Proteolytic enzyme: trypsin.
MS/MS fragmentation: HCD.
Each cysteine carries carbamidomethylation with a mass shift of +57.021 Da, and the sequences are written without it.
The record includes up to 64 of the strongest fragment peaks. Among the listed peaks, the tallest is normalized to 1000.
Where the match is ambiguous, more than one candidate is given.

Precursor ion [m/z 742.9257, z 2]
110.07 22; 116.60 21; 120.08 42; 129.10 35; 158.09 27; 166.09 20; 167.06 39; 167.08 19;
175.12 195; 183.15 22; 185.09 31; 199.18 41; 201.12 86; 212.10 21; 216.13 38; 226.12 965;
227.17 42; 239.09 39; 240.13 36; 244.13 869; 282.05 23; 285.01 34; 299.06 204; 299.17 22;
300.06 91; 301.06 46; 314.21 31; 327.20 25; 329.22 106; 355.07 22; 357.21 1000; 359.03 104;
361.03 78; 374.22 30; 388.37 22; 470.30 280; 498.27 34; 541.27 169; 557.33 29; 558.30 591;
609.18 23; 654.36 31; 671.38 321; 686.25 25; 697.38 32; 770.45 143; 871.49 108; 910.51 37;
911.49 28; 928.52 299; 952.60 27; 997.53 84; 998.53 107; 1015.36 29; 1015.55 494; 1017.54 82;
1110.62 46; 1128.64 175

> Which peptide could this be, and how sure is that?
(+43.01)-SILLSGTVLPSAQR - fairly high

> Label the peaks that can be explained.
* 158.09 = y1-NH3
* 167.08 = PS-H2O internal
* 175.12 = y1
* 185.09 = PS internal
* 199.18 = IL-CO internal
* 201.12 = LS internal
* 216.13 = a2
* 226.12 = b2-H2O
* 227.17 = IL internal
* 244.13 = b2
* 314.21 = LLS internal
* 329.22 = a3
* 357.21 = b3
* 374.22 = y3
* 470.30 = b4
* 541.27 = y5-NH3
* 557.33 = b5
* 558.30 = y5
* 654.36 = y6-NH3
* 671.38 = y6
* 697.38 = b7-H2O
* 770.45 = y7
* 871.49 = y8
* 910.51 = y9-H2O
* 911.49 = y9-NH3
* 928.52 = y9
* 998.53 = y10-NH3
* 1015.55 = y10
* 1110.62 = y11-H2O
* 1128.64 = y11

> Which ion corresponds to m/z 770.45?
m/z 770.45 is assigned as y7, that is, the last 7 residues (VLPSAQR), charge 1+.